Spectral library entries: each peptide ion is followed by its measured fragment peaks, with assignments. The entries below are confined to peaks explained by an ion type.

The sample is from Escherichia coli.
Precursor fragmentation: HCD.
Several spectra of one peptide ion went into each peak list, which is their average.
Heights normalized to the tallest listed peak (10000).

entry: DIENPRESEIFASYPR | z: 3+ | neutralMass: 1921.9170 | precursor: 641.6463
1183.565:1713 (b10)
1070.472:4358 (b9)
848.413:7101 (y14^2 iso1)
847.913:5841 (y14^2)
783.392:3085 (y13^2)
740.373:4635 (y6)
726.369:3933 (y12^2)
522.268:3921 (y4)
255.146:1733 (y2-NH3)
229.118:2395 (b2)
201.124:10000 (a2)
175.119:1781 (y1)
Estimated probability: 0.99

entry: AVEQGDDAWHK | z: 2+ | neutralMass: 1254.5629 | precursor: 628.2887
1085.464:3579 (y9)
1067.447:1327 (y9-H2O)
956.422:1698 (y8)
939.393:3213 (y8-NH3)
938.410:804 (y8-H2O)
828.363:6406 (y7)
771.344:1056 (y6)
656.316:1436 (y5)
543.234:1340 (y9^2)
541.291:1461 (y4)
534.231:5552 (y9-H2O^2)
469.707:746 (y8-H2O^2)
300.155:1532 (b3)
284.172:2517 (y2)
266.161:1079 (y2-H2O)
258.110:1298 (int. EQ)
240.098:2284 (int. EQ-H2O)
171.113:6479 (b2)
147.113:1914 (y1)
143.118:10000 (a2)
129.102:1401 (y1-H2O)
110.072:1024 (H immonium)
102.056:1238 (E immonium)
Estimated probability: 0.99

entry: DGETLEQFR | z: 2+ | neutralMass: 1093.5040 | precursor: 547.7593
793.420:7863 (y6)
692.373:6502 (y5)
579.289:9274 (y4)
450.247:4151 (y3)
322.188:1864 (y2)
305.160:1745 (y2-NH3)
302.099:2227 (b3)
231.097:3452 (int. ET)
215.139:1746 (int. TL)
213.087:2077 (int. ET-H2O)
187.144:2621 (int. TL-CO)
187.072:1683 (int. GE)
175.119:10000 (y1)
173.056:3901 (b2)
158.093:3226 (y1-NH3)
145.061:2575 (a2)
120.081:9359 (F immonium)
102.055:6337 (E immonium)
Estimated probability: 0.99